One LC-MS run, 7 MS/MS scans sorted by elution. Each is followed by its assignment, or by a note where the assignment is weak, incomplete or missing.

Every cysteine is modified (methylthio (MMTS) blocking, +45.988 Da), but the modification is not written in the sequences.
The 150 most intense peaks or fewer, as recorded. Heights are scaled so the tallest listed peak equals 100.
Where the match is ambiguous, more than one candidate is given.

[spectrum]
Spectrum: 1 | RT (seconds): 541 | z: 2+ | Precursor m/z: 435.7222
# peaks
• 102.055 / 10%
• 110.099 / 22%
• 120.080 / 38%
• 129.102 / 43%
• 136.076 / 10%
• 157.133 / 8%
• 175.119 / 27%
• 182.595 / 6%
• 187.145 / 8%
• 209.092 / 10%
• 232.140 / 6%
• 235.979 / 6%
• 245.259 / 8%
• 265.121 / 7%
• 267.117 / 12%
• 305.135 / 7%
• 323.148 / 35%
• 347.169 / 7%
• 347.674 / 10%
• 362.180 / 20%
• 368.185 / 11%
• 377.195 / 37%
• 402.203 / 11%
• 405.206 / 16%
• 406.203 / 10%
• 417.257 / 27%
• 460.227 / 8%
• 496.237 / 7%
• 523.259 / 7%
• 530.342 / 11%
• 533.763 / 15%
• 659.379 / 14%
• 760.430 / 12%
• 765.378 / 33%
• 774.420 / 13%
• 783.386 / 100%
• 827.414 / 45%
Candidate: TYGMGKGR via the M+1 peak - likely
Marked peaks: y4+ 417.257, y1+ 175.119, Y immonium 136.076, b2+ 265.121, y2+ 232.140

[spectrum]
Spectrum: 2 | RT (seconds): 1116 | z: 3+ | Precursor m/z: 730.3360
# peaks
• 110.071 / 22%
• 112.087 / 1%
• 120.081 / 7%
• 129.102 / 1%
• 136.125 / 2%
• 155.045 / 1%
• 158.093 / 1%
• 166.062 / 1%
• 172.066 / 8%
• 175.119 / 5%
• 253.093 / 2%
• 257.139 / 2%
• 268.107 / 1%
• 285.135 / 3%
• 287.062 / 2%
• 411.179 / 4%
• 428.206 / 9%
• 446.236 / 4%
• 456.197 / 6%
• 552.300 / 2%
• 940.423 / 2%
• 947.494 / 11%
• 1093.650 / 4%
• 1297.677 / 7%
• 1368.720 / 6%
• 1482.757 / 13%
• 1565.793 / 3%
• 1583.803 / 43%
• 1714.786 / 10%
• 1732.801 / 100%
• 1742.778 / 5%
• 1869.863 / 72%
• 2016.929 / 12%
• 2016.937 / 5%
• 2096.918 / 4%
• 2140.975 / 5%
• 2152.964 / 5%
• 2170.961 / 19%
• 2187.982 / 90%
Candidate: GNFHCTNAGHRPQYIPSSR via the M+1 peak - confident
Marked peaks: y15+ 1732.801, prec+ 2187.982, y16+ 1869.863, y14+ 1583.803, H immonium 110.071, y13+ 1482.757, y17+ 2016.929, y8+ 947.494, y15-H2O+ 1714.786, a4+ 428.206, F immonium 120.081, y11+ 1297.677, b4+ 456.197, y12+ 1368.720, b15+ 1742.778, y1+ 175.119, y4+ 446.236, y14-H2O+ 1565.793, internal FH 285.135, internal HC 287.062, y9++ 552.300, internal FH-CO 257.139, b2-NH3+ 155.045, R-NH3 immonium 112.087, y1-NH3+ 158.093

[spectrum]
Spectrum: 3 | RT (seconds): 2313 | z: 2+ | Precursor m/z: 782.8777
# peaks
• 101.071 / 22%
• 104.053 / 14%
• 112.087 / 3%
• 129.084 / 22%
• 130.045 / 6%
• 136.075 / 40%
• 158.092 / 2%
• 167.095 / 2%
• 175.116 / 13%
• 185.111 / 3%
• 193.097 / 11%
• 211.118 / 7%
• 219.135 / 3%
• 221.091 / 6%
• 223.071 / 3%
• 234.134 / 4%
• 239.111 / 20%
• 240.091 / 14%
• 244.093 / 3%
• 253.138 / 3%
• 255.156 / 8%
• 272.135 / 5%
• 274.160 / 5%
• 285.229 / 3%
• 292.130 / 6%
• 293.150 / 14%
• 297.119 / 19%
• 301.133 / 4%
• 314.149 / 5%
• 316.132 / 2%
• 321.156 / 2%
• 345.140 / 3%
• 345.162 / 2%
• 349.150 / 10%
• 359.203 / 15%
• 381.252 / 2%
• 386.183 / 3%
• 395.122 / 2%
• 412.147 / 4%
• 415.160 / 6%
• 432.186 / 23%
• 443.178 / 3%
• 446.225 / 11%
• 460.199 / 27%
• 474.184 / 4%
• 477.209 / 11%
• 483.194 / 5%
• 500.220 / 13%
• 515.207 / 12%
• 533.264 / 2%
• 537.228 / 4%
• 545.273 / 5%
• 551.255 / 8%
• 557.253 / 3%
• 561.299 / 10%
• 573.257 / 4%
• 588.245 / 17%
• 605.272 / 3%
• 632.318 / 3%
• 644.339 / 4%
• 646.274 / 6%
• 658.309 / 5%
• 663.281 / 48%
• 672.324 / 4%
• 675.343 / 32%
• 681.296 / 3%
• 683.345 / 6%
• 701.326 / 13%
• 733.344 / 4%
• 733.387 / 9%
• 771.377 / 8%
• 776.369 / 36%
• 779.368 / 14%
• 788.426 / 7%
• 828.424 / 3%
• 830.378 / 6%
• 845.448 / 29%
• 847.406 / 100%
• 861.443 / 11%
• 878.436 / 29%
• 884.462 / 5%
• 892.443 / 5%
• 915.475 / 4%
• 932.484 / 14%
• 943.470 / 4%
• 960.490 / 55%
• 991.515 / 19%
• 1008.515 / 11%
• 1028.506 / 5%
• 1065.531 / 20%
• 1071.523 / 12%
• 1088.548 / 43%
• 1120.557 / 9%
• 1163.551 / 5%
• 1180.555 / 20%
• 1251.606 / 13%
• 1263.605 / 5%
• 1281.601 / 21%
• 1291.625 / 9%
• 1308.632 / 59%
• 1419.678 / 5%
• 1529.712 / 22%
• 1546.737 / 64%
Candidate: QQGYQIAIYND(-h2o)NR - probable
Marked peaks: y7+ 847.406, y11+ 1308.632, y8+ 960.490, y5+ 663.281, y9+ 1088.548, Y immonium 136.075, y6+ 776.369, a1+ 101.071, b9+ 1065.531, b2-H2O+ 239.111, b3-NH3+ 297.119, b5-NH3+ 588.245, y10+ 1251.606, b6-NH3+ 701.326, y1+ 175.116, y4+ 500.220, y9-NH3+ 1071.523, internal GY-CO 193.097, b4+ 477.209, internal QGY 349.150, y11-NH3+ 1291.625, b7-H2O+ 771.377, y7-NH3+ 830.378, internal YQ 292.130, internal GY 221.091, y2-NH3+ 272.135, y12-NH3+ 1419.678, b8-H2O+ 884.462, y4-NH3+ 483.194, b3+ 314.149, y8-NH3+ 943.470, y3+ 386.183, b5+ 605.272, R-NH3 immonium 112.087, y1-NH3+ 158.092

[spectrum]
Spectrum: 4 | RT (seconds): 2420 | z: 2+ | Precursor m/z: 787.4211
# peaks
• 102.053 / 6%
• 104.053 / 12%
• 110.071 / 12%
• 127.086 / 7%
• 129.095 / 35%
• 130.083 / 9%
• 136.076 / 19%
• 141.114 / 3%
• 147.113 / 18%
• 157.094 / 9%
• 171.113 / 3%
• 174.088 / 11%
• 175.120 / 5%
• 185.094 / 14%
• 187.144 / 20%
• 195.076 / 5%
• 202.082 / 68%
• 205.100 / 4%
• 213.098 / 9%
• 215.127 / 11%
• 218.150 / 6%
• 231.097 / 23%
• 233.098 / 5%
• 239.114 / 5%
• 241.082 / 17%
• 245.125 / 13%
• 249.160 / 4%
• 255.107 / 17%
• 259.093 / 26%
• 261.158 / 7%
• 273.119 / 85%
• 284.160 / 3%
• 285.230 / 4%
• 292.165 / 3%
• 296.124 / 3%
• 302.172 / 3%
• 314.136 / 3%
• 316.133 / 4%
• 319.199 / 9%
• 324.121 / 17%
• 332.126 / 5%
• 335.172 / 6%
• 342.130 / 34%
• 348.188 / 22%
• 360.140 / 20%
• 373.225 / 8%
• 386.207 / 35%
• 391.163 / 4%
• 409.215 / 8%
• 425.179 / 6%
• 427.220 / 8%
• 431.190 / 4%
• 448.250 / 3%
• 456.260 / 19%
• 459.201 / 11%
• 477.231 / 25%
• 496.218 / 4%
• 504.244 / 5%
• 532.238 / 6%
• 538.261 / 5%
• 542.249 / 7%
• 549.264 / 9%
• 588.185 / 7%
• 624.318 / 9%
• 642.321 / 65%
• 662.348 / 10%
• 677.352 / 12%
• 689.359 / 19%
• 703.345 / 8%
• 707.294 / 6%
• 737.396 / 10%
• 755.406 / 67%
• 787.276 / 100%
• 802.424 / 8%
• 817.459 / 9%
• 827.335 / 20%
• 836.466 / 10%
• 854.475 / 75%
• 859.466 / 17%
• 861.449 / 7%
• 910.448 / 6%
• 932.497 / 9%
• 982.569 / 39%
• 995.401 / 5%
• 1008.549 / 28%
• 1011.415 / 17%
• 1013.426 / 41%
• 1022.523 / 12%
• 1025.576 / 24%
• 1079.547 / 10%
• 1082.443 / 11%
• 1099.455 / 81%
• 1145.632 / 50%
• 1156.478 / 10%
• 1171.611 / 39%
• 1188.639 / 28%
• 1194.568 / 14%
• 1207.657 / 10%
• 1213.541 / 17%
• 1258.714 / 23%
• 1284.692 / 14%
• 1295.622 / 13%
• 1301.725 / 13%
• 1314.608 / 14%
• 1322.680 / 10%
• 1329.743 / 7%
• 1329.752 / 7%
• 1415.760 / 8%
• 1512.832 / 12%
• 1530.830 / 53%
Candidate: NSALYK(carb)VIGEHTAK - probable
Marked peaks: b3+ 273.119, y8+ 854.475, b2+ 202.082, y7+ 755.406, y6+ 642.321, y10-NH3+ 1171.611, b4+ 386.207, y10+ 1188.639, y9-NH3+ 1008.549, y9+ 1025.576, Y immonium 136.076, y4+ 456.260, y1+ 147.113, b3-H2O+ 255.107, y11-NH3+ 1284.692, y11+ 1301.725, a3+ 245.125, H immonium 110.071, a2+ 174.088, y7-H2O+ 737.396, y8-H2O+ 836.466, b5+ 549.264, y3+ 319.199, b6-NH3+ 703.345, y2+ 218.150, internal YK(carb) 335.172, internal GEHT 425.179, b5-NH3+ 532.238, internal HT 239.114, y3-NH3+ 302.172, internal IG 171.113

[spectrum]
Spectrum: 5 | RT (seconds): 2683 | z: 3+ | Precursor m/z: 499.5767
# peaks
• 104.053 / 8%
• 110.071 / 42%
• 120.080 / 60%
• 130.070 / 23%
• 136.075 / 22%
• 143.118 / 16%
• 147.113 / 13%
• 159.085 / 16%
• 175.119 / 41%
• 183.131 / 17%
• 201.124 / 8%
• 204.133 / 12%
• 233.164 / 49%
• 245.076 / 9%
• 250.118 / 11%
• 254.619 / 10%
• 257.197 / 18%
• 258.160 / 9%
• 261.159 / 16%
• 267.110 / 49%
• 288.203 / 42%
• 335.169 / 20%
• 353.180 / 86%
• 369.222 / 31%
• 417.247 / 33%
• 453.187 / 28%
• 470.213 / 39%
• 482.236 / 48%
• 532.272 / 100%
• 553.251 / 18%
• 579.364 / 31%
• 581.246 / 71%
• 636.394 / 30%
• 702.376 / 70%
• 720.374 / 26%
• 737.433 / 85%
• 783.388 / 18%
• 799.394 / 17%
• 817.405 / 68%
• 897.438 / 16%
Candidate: HEWQVN(deam)GLDEIR - probable
Marked peaks: y4+ 532.272, b4+ 581.246, y6+ 702.376, y7+ 817.405, b2+ 267.110, H immonium 110.071, y2+ 288.203, y1+ 175.119, y3+ 417.247, b3+ 453.187, a4+ 553.251, y7-H2O+ 799.394, internal DE 245.076

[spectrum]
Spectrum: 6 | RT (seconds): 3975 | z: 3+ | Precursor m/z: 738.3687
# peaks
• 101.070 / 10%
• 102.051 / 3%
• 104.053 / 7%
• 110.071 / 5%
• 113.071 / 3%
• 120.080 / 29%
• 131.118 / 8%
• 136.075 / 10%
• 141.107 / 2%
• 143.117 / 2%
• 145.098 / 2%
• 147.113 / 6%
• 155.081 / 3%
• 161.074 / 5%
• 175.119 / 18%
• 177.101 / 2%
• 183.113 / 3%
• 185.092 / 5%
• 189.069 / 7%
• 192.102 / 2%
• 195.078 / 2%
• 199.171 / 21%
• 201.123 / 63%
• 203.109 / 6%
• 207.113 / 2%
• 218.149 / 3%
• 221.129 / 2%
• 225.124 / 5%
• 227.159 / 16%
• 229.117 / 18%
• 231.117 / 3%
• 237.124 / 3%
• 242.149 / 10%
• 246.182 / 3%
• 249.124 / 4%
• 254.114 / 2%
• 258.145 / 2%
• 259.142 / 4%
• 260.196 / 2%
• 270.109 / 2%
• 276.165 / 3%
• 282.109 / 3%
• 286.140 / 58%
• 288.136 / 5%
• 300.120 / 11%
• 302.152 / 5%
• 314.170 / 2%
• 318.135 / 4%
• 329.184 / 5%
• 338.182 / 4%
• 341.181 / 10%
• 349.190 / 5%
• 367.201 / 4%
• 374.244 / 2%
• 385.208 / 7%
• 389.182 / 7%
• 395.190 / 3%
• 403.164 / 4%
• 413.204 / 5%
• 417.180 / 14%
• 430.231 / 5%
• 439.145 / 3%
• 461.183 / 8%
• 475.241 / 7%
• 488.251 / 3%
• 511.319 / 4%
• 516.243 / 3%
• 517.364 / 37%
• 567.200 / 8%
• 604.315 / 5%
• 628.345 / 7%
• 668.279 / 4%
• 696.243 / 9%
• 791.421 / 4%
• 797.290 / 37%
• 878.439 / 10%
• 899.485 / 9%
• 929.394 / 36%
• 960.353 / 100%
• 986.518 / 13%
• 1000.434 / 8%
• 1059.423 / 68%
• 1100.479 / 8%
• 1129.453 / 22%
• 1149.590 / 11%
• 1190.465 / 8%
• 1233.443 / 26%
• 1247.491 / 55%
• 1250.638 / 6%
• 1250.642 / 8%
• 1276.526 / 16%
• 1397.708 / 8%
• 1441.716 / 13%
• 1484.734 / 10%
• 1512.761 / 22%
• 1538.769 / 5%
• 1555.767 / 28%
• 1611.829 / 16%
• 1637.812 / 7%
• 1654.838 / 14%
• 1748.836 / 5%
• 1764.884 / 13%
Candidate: ETSLQVASFTYSHMK(carb)ALTR - probable
Marked peaks: F immonium 120.080, y13+ 1555.767, y1+ 175.119, y14+ 1654.838, y15-H2O+ 1764.884, y8+ 986.518, b3-H2O+ 300.120, y9+ 1149.590, y12+ 1484.734, Y immonium 136.075, Q immonium 101.070, y7+ 899.485, y11+ 1397.708, M immonium 104.053, y14-NH3+ 1637.812, y10+ 1250.638, H immonium 110.071, b4-H2O+ 413.204, y13-NH3+ 1538.769, y2-NH3+ 259.142, b3+ 318.135, y2+ 276.165

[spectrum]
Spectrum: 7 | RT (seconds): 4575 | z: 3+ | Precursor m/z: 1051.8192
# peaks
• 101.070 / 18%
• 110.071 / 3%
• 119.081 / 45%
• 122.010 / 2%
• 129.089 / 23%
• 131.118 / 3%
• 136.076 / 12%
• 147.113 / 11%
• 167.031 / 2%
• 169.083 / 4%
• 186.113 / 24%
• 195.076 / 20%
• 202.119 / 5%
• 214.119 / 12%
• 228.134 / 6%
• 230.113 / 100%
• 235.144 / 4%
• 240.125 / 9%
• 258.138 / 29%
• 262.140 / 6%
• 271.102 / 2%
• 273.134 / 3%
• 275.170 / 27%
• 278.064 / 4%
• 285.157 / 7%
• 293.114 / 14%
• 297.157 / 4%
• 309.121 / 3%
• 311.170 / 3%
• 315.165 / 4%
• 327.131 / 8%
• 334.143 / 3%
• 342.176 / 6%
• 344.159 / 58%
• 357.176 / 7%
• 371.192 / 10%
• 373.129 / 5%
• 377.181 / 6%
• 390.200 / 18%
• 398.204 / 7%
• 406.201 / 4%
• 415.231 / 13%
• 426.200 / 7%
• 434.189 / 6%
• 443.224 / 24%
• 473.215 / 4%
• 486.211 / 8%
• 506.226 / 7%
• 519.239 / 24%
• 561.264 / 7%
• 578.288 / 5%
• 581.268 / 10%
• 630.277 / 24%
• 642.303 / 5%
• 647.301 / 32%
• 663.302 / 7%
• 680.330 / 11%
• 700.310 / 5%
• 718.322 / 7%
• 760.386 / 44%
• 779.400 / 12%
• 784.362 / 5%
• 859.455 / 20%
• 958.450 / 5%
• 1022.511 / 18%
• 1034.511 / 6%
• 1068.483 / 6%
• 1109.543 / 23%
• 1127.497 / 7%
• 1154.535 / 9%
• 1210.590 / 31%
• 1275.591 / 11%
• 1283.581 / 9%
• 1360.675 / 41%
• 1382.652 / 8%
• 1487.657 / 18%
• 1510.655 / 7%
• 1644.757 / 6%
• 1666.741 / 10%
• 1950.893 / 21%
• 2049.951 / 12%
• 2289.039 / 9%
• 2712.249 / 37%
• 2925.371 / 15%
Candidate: TQNVYELQEVGVQGVCQTSYVIQEDQK + a sodium ion in place of a proton (+21.982 Da) (site open) - probable
Marked peaks: b2+ 230.113, b3+ 344.159, y6+ 760.386, y5+ 647.301, y10+ 1210.590, y2+ 275.170, b4+ 443.224, y4+ 519.239, y5-NH3+ 630.277, y9+ 1109.543, y7+ 859.455, y3+ 390.200, y12+ 1487.657, Q immonium 101.070, y8+ 1022.511, a4+ 415.231, internal NV 214.119, Y immonium 136.076, y1+ 147.113, internal LQE 371.192, b11+ 1283.581, b12+ 1382.652, b3-NH3+ 327.131, internal QEV 357.176, b4-NH3+ 426.200, internal GVQ 285.157, b9+ 1127.497, internal VQ 228.134, internal QNV 342.176, internal NVY 377.181, a2+ 202.119, internal CQ 278.064

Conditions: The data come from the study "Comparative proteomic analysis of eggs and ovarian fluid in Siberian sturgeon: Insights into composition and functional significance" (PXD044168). Material from Acipenser baerii was analysed. Proteolysis was carried out with trypsin. Source instrument: Orbitrap Exploris 480.